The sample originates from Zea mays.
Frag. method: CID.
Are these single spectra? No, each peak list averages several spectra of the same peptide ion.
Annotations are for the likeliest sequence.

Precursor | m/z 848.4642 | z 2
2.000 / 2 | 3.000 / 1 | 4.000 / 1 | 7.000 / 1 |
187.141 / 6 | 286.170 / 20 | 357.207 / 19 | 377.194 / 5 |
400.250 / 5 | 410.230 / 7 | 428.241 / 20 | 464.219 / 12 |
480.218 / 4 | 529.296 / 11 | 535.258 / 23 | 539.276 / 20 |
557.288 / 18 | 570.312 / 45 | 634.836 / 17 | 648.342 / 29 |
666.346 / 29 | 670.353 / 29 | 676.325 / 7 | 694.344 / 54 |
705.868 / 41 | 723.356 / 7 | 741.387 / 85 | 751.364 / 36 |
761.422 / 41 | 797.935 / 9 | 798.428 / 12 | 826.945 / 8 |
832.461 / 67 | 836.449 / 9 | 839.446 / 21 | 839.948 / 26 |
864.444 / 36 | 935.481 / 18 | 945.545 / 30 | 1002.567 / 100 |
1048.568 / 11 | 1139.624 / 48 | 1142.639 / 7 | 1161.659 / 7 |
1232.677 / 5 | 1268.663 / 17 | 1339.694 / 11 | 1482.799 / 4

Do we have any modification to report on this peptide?
No modification to report.

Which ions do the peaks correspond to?
y10 (1002.57), y15^2 (741.39), y8 (832.46), b7 (694.34), y11 (1139.62), y11^2 (570.31), y14^2 (705.87), y7 (761.42), b9 (864.44), b8 (751.36), y9 (945.55), y13^2 (670.35), y6 (648.34), a7 (666.35), p-NH3^2 (839.95), y5 (535.26), p-H2O^2 (839.45), b6-H2O (539.28), b3 (286.17), b5 (428.24), b4 (357.21), b6 (557.29), b10 (935.48), y12 (1268.66), y12^2 (634.84), y4 (464.22), y16^2+i (798.43), b11 (1048.57), y13 (1339.69), a6 (529.30), y16^2 (797.94), a9 (836.45), b5-H2O (410.23), b7-H2O (676.33), b12 (1161.66), a2 (187.14), b13 (1232.68), y3 (377.19), a5 (400.25)

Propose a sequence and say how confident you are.
TIAAAEHGIALLASMAR (near certain)

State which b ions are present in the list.
b3, b4, b5, b6, b7, b8, b9, b10, b11, b12 and b13.